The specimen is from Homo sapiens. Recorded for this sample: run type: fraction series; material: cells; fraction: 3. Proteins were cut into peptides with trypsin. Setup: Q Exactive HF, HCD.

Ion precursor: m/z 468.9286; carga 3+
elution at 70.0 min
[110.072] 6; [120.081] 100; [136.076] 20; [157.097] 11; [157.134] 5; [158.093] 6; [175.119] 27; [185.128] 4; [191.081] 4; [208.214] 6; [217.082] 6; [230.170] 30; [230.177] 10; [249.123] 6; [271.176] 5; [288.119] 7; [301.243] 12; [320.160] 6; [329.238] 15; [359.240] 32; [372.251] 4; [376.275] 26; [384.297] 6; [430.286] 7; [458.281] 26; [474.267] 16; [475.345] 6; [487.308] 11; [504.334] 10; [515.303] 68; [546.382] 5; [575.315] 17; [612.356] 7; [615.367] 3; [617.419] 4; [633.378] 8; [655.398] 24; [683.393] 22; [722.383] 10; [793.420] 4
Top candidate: [+229.1629]-VEGPAFTDAIR (prob. 0.99)
Modified residues: a TMT 6/10/11-plex tag on the N-terminus
Monoisotopic mass: 1403.7612 Da
Precursor mass error: +2.0 ppm
Matched intensity: 78%
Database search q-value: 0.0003
From protein: Protein Niban 2 (NIBAN2, Q96TA1)
Organism: Homo sapiens
Precursor neutral mass: 1403.764 Da
Interpreted peaks:
- 175.12: y1
- 359.24: y3
- 474.27: y4
- 575.32: y5
- 722.38: y6
- 793.42: y7
- 329.24: b1
- 458.28: b2
- 515.30: b3
- 612.36: b4
- 683.39: b5
- 158.09: y1-NH3
- 271.18: y2-NH3
- 301.24: a1
- 430.29: a2
- 487.31: a3
- 655.40: a5
- 157.13: int AI-CO
- 185.13: int AI
- 217.08: int TD
- 249.12: int FT
- 288.12: int TDA
- 320.16: int AFT
- 120.08: imm(F)
- 230.17: whole tag